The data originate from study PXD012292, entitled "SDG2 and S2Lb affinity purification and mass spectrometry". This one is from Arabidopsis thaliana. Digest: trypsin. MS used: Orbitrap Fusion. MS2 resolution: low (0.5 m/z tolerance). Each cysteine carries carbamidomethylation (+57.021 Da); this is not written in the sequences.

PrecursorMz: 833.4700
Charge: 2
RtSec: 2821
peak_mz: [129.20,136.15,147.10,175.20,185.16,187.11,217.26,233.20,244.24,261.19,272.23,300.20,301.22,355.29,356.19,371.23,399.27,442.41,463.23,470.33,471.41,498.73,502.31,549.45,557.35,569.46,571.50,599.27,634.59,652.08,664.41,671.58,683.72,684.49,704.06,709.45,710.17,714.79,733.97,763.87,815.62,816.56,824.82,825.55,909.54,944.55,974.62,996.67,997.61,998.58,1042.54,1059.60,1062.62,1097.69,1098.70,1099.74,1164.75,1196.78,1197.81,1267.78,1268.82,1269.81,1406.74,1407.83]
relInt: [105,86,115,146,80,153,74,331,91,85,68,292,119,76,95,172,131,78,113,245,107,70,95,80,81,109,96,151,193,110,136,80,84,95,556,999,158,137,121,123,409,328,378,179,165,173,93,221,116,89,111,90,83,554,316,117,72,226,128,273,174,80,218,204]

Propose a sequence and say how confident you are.
GELVAVTSGNHVTILR
Certainty: 99%

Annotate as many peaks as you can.
* 1097.69 = y10
* 824.82 = precursor-H2O^2
* 1098.70 = y10 13C
* 300.20 = b3
* 1267.78 = y12
* 470.33 = b5
* 1196.78 = y11
* 996.67 = y9
* 634.59 = y12^2
* 1268.82 = y12 13C
* 371.23 = a4
* 909.54 = y8
* 187.11 = b2
* 175.20 = y1
* 399.27 = b4
* 1197.81 = y11 13C
* 997.61 = y9 13C
* 569.46 = b6
* 471.41 = b5 13C
* 502.31 = y4
* 549.45 = y10^2
* 442.41 = a5
* 1164.75 = b12
* 498.73 = y9^2
* 272.23 = a3

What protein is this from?
MAG2-interacting protein 2 (MIP2, Q9FIN7), residues 76 to 91; the same sequence is also encoded elsewhere (other genes: 7).

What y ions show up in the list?
y1, y4, y8, y9, y10, y11 and y12.

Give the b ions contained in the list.
b2, b3, b4, b5, b6 and b12.